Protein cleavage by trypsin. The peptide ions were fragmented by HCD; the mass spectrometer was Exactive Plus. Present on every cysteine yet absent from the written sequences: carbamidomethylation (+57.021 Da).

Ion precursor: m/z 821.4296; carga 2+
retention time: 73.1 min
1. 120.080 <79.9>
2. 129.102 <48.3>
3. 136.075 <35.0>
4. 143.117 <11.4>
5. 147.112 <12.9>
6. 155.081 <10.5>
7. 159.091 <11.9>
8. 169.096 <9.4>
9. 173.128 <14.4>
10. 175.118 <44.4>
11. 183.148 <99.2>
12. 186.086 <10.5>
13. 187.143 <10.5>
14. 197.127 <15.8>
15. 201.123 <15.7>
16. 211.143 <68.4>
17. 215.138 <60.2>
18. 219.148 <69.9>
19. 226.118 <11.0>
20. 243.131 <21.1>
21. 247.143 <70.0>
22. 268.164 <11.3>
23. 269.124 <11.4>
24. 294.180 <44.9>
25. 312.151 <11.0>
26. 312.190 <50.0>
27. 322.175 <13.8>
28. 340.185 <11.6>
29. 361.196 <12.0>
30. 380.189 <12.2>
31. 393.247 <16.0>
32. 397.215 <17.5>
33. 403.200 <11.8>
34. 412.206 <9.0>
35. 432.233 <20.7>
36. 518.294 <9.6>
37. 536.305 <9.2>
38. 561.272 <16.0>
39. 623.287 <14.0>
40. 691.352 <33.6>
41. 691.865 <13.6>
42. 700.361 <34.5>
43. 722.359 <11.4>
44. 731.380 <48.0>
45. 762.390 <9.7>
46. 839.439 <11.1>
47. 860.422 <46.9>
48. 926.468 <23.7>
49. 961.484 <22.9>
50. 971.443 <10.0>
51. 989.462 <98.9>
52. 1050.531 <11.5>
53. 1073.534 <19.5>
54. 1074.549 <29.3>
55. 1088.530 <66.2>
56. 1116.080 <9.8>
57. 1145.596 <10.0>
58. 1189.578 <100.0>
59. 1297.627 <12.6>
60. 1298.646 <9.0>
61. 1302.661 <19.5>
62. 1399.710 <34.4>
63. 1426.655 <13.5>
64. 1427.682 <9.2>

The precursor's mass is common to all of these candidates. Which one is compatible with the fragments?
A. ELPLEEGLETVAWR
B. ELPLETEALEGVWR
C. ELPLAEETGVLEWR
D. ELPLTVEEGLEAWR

(D)
Matched b and y ions stand at 9 for A, 8 for B, 8 for C and 14 for D.

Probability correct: 0.99
What each peak is: imm W at 159.091; int TV-CO at 173.128; y1 at 175.118; int LP-CO at 183.148; int TV at 201.123; int LP at 211.143; a2 at 215.138; b2 at 243.131; a3 at 312.190; b3-H2O at 322.175; b3 at 340.185; y2 at 361.196; y3 at 432.233; b5-H2O at 536.305; y4 at 561.272; y12-H2O++ at 691.352; y12++ at 700.361; y6 at 731.380; y7 at 860.422; y8 at 989.462; y9 at 1088.530; y10 at 1189.578; y11 at 1302.661; y12 at 1399.710